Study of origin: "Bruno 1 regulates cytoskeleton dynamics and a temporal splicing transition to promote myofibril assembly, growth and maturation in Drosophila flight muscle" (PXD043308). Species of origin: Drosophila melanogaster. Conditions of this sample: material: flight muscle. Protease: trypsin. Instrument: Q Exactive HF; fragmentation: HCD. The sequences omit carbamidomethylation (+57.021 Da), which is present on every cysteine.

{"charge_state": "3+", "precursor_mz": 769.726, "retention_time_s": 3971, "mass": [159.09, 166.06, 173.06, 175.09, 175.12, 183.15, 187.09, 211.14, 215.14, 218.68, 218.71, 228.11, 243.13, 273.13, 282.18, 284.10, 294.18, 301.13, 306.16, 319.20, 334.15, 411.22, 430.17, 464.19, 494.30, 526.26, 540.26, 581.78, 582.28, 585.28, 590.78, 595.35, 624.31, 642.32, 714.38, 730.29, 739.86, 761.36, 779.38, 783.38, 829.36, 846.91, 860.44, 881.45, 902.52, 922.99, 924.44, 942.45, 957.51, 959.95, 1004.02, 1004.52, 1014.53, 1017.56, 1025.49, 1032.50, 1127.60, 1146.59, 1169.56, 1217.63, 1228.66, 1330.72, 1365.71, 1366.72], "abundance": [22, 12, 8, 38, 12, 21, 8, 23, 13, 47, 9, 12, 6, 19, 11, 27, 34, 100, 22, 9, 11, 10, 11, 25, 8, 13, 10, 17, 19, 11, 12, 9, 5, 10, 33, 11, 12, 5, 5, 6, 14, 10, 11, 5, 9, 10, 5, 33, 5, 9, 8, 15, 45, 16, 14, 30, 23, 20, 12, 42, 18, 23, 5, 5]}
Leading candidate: YHYHEVLHTIGNTFTSIFK
Estimated confidence: 99%
Modified residues: none | Chemical formula: C109H155N27O29 | Monoisotopic mass: 2306.1484 Da | Explained intensity: 42% | Cleavages seen: 13 of 18 | From protein: Aspartate--tRNA ligase, cytoplasmic (AspRS, Q9XYM1) | Position in protein: 327-345 | Organism: Drosophila melanogaster | Order taken from the database: Y1-H2, H4-E5, N12-T13, S16-I17, F18-K19
Peak labels: 273.13 (a2), 294.18 (y2), 301.13 (b2), 430.17 (internal YHE), 464.19 (b3), 494.30 (y4), 540.26 (b8++), 581.78 (b9-H2O++), 582.28 (b9-H2O++ isotope), 590.78 (b9++), 595.35 (y5), 730.29 (b5), 783.38 (b13++), 829.36 (b6), 924.44 (b7-H2O), 942.45 (b7), 957.51 (y8), 1004.02 (y17++), 1004.52 (y17++ isotope), 1014.53 (y9), 1127.60 (y10), 1228.66 (y11), 1365.71 (y12), 1366.72 (y12 isotope)